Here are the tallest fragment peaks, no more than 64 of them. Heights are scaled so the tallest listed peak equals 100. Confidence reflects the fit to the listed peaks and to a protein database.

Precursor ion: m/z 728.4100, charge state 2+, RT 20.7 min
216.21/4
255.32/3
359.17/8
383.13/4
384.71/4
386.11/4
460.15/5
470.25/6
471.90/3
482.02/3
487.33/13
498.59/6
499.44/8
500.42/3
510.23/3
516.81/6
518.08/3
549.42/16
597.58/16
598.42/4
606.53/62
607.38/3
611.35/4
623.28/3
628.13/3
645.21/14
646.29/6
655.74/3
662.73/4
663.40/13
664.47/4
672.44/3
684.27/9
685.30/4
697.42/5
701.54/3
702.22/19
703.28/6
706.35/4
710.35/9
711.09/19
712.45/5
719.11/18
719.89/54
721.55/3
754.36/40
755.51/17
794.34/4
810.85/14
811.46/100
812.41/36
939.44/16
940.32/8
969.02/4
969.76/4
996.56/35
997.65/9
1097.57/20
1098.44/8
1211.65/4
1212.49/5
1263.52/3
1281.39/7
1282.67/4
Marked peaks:
- 460.15: b4+
- 487.33: y4+
- 549.42: y11++ or b11++
- 597.58: y12-H2O++
- 606.53: y12++
- 628.13: b6-NH3+
- 645.21: b6+
- 646.29: b6+ 13C
- 684.27: b7-H2O+
- 702.22: b7+
- 703.28: b7+ 13C
- 719.11: parent-H2O++
- 754.36: y7+
- 755.51: y7+ 13C
- 794.34: y8-NH3+
- 811.46: y8+
- 812.41: y8+ 13C
- 939.44: y9+
- 940.32: y9+ 13C
- 996.56: y10+
- 997.65: y10+ 13C
- 1097.57: y11+ or b11+
- 1211.65: y12+
- 1263.52: b13-H2O+
Best hit: MLNTGKGPAVQALR
Confidence: 0.99
PTMs: none; Elemental formula: C62H110N20O18S; Explained intensity: 65%; Protein match: tRNA uridine 5-carboxymethylaminomethyl modification enzyme MnmG (mnmG, A0A2T5IIG2); Position in protein: 85-98; Protein's organism: Trichococcus patagoniensis; Order not shown by the fragments: M1-L2, N3-T4, P8-V10, Q11-R14

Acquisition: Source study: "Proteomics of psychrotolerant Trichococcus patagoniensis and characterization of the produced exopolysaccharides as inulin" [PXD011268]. Taxon: Trichococcus patagoniensis. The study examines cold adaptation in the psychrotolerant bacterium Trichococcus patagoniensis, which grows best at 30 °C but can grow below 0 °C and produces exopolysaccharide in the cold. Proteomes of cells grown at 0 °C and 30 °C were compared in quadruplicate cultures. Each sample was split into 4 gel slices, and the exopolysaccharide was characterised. Sample details: strain: DSM 18806T; material: cells; treatment: growth at 30 °C; extract: French press lysate, in-gel tryptic digest; fraction: gel slice a. The protease here was trypsin. The measurements used LTQ Orbitrap as the mass spectrometer and CID for fragmentation. The fragment scans are low resolution (about ±0.5 m/z).